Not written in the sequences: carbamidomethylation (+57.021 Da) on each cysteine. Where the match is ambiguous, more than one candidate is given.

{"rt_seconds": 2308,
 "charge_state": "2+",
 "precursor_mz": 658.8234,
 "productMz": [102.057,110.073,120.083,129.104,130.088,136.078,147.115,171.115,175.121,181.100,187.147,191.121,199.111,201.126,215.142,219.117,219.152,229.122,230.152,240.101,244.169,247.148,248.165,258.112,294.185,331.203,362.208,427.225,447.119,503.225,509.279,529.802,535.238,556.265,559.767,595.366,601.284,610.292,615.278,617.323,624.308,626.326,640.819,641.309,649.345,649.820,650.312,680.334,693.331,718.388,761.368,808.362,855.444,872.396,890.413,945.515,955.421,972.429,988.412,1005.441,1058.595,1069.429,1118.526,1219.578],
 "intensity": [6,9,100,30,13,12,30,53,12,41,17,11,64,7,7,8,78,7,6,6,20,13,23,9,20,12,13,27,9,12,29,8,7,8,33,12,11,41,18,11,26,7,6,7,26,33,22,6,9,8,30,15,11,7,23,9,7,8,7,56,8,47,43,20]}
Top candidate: PTIDEHDFNTK
Conf.: firm, 99%
Formula: C57H85N15O21
Error: +21.1 ppm
Explained intensity: 66%
From protein: Translation initiation factor IF-3 (infC, A0A291KE11)
Precursor neutral mass: 1315.632 Da
Cleavage: one end was not made by the enzyme
Residues the ladder does not order: none
Interpreted peaks:
m/z 120.083: immonium F
m/z 199.111: b2
m/z 1005.441: y8
m/z 171.115: a2
m/z 1118.526: y9
m/z 610.292: y10^2
m/z 181.100: b2-H2O
m/z 559.767: y9^2
m/z 761.368: y6
m/z 147.115: y1
m/z 129.104: y1-H2O
m/z 509.279: y4
m/z 427.225: b4
m/z 624.308: y5
m/z 248.165: y2
m/z 890.413: y7
m/z 1219.578: y10
m/z 294.185: b3-H2O
m/z 187.147: TI-CO internal
m/z 808.362: b7
m/z 362.208: y3
m/z 130.088: y1-NH3
m/z 503.225: y8^2
m/z 601.284: y10-H2O^2
m/z 693.331: b6
m/z 110.073: immonium H
m/z 556.265: b5
m/z 215.142: TI internal
m/z 955.421: b8
m/z 872.396: y7-H2O
m/z 988.412: y8-NH3
m/z 535.238: b9^2
m/z 201.126: ID-CO internal
m/z 229.122: ID internal
m/z 102.057: immonium E
m/z 230.152: y2-H2O

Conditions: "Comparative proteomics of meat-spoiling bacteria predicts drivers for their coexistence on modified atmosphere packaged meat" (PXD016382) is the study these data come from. Experimental condition: material: bacterial cells; medium: meat simulation medium; time: exponential growth phase. Proteolysis was carried out with trypsin. Instrument: Q Exactive HF-X, HCD.